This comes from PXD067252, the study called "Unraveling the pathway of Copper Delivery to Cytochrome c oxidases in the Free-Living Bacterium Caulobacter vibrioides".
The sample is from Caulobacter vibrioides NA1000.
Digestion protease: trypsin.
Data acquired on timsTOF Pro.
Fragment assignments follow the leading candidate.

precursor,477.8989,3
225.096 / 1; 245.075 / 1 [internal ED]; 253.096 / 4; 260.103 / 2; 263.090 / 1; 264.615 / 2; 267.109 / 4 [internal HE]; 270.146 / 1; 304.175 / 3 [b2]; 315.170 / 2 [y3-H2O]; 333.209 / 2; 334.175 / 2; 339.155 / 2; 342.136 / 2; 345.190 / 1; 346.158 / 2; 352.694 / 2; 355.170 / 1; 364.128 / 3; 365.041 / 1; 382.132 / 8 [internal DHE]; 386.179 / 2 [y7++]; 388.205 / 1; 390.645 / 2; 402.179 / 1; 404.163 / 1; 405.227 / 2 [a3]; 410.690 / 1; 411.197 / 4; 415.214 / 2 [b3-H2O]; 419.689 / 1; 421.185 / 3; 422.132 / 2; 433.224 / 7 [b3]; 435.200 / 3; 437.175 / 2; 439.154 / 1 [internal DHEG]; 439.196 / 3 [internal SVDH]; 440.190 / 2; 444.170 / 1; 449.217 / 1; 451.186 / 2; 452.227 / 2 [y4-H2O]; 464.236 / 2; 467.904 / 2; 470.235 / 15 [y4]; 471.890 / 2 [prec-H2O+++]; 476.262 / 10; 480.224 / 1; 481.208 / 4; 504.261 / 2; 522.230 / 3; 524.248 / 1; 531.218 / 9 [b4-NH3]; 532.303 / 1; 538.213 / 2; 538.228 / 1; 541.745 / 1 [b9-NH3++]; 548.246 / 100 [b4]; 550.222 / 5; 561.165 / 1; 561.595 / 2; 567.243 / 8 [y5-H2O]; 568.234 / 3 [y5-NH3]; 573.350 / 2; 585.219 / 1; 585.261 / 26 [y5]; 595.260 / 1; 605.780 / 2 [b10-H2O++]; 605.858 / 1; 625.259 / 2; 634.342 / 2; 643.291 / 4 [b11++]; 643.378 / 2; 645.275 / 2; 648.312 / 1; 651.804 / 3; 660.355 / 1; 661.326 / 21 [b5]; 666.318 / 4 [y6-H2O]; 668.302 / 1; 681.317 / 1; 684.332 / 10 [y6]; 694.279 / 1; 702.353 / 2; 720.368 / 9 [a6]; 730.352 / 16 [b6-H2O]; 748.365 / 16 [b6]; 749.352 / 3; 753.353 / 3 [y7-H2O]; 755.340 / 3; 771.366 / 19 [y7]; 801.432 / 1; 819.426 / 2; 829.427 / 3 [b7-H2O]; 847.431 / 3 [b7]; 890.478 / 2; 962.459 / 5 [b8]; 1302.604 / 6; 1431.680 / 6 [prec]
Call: RFEDLSVDHEGK (prob. 99%)
Formula: C61H94N18O22
Matched intensity: 70%
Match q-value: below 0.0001
Source protein: DNA recombination protein RmuC homolog (CCNA_00272, A0A0H3C465)
Location: 383-394
Residues the ladder does not order: R1-F2, H9-G11